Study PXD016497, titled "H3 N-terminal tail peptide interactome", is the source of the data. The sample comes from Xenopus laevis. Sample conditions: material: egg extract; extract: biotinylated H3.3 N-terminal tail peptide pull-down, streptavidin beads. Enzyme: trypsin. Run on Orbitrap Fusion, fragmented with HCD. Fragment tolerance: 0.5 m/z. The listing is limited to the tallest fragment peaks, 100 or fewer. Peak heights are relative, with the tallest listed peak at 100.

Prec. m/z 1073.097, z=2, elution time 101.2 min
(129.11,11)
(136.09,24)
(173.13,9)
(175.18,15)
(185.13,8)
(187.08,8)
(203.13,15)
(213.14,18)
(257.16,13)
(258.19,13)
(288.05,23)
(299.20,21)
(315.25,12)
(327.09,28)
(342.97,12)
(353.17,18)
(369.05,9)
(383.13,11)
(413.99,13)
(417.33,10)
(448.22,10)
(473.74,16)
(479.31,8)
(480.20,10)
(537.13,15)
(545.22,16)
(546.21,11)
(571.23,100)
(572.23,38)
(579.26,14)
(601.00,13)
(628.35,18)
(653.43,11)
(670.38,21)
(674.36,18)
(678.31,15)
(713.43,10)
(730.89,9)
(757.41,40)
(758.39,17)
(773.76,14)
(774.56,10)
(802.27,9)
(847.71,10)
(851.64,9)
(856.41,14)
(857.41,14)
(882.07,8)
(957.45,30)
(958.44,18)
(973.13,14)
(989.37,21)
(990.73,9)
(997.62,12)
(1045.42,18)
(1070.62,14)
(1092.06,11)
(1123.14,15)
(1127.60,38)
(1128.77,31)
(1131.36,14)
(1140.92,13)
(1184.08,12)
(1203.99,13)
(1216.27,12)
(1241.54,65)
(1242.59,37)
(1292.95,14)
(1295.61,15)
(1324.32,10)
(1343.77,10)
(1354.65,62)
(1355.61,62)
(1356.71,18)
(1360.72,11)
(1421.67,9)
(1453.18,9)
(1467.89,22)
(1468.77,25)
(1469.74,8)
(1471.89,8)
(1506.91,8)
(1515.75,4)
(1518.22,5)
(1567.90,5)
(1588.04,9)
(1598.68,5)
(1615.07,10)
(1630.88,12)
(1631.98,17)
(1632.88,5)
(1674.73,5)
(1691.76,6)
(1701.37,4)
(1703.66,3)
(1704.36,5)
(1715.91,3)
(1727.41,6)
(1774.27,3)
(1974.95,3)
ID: VLNSTYIINGLTVSVPGLER
Chance of being right: 50%
Alternatives: VLNSTYILNGLTVSVPGLER (prob. 50%)
Measured neutral mass: 2144.179 Da
Fragment matches, assuming the first: 136.09 is immonium Y, 175.18 is y1, 185.13 is a2, 213.14 is b2, 299.20 is a3, 327.09 is b3, 413.99 is b4, 417.33 is y3, 571.23 is y5, 572.23 is y5 isotope, 670.38 is y6, 678.31 is b6, 757.41 is y7, 758.39 is y7 isotope, 856.41 is y8, 957.45 is y9, 958.44 is y9 isotope, 1070.62 is y10, 1127.60 is y11, 1128.77 is y11 isotope, 1241.54 is y12, 1242.59 is y12 isotope, 1354.65 is y13, 1355.61 is y13 isotope, 1467.89 is y14, 1468.77 is y14 isotope, 1630.88 is y15